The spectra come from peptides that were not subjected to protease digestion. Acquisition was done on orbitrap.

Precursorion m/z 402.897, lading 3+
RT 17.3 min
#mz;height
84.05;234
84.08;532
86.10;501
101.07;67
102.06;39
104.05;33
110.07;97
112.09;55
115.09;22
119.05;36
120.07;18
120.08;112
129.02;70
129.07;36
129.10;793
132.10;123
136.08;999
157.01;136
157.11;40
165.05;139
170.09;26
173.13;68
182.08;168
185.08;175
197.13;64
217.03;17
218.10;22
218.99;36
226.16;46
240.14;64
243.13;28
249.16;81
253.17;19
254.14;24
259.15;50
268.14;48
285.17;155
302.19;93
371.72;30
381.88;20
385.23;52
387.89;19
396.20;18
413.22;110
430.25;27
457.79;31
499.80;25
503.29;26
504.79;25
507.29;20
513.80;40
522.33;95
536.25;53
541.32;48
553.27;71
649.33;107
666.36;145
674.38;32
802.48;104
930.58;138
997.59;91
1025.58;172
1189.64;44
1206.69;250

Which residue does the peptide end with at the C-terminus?
That is tyrosine (Y).

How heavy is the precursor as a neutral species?
1205.669 Da = 3 × (m/z − 1.00728).

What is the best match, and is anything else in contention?
1. RQQKLRSQY 0.99

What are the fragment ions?
imm Y	136.08
imm K-NH3	84.08
imm L/I	86.10
imm Q-NH3	84.05
b8	1025.58
y1	182.08
b2	285.17
y5	666.36
b3	413.22
y5-NH3	649.33
y4	553.27
imm Q	101.07
imm R-NH3	112.09
y4-NH3	536.25
a3	385.23
b2-NH3	268.14
b4	541.32
b8-NH3++	504.79
b3-NH3	396.20

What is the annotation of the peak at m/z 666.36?
m/z 666.36 is y5: the last 5 residues (LRSQY), charge 1+.

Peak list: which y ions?
y1, y4 and y5.